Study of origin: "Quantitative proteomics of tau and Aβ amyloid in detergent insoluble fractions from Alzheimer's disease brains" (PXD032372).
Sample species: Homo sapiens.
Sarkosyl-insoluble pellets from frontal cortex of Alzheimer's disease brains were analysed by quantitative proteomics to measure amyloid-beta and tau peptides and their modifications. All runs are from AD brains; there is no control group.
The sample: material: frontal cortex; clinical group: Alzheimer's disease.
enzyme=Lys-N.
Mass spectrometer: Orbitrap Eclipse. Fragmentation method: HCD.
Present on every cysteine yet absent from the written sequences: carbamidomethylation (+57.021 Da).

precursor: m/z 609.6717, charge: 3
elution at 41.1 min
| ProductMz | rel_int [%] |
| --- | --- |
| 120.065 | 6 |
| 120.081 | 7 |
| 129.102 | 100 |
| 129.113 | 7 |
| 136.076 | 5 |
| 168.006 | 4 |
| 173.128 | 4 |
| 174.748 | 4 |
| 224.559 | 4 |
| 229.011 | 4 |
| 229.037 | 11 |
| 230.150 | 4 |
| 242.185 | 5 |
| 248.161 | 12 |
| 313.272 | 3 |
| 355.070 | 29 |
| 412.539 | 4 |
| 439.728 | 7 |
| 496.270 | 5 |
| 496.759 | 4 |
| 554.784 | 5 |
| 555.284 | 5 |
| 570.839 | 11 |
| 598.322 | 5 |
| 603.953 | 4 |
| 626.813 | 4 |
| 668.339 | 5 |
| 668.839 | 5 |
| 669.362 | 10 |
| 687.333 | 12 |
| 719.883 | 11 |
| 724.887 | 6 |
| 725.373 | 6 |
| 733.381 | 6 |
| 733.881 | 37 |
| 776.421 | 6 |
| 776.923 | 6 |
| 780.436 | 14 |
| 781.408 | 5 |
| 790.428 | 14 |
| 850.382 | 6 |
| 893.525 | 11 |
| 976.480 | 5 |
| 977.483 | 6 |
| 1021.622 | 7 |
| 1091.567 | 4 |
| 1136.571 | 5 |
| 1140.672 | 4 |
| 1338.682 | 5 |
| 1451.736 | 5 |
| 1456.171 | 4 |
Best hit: KSLDQDPVVRAQEIKT
Match probability: 90%
Modified residues: none; Molecular formula: C78H135N23O27; Calculated mass: 1825.9898 Da; Mass error: +1.9 ppm; Intensity explained: 30%; Bonds covered: 5 of 15; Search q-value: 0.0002; From protein: Heat shock protein 105 kDa (HSPH1, Q92598); Measured neutral mass: 1825.993 Da; Residues whose order the peaks leave open: K1-D6, P7-Q12
What each peak is: 733.881 (b13^2), 790.428 (b14^2), 248.161 (y2), 687.333 (b6), 570.839 (y10^2), 669.362 (b12^2), 129.113 (imm(R)), 725.373 (b13-NH3^2), 120.065 (y1), 724.887 (b13-H2O^2), 555.284 (b5-NH3), 781.408 (b14-H2O^2), 1140.672 (y10), 230.150 (y2-H2O)